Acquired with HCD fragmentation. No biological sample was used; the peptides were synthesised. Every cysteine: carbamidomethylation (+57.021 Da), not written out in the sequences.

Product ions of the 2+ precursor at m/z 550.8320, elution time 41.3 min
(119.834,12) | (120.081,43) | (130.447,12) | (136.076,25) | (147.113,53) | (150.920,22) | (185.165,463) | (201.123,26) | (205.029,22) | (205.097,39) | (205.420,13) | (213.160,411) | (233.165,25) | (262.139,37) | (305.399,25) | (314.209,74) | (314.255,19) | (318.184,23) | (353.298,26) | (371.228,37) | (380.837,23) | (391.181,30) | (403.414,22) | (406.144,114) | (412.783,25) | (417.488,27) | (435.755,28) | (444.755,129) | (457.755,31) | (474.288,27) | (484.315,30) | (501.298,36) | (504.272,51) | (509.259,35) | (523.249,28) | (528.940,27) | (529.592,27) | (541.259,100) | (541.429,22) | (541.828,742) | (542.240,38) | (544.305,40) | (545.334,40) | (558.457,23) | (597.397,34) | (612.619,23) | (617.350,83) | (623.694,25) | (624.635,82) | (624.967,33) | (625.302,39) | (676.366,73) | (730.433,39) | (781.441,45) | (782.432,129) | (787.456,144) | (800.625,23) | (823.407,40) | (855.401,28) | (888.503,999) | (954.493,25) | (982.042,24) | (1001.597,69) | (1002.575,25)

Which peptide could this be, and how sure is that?
* VITGLLIEDK (near certain, 99%)

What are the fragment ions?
[(147.11, "y1+"), (185.17, "a2+"), (213.16, "b2+"), (262.14, "y2+"), (314.21, "b3+"), (371.23, "b4+"), (391.18, "y3+"), (444.76, "y8++"), (484.32, "b5+"), (501.30, "y9++"), (541.83, "p-H2O++"), (597.40, "b6+"), (617.35, "y5+"), (730.43, "y6+"), (787.46, "y7+"), (888.50, "y8+")]

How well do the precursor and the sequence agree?
Calculation gives m/z 550.8317, hence an error of +0.5 ppm.

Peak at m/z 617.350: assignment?
The ion at m/z 617.350 is y5+, corresponding to the last 5 residues (LIEDK), charge 1+.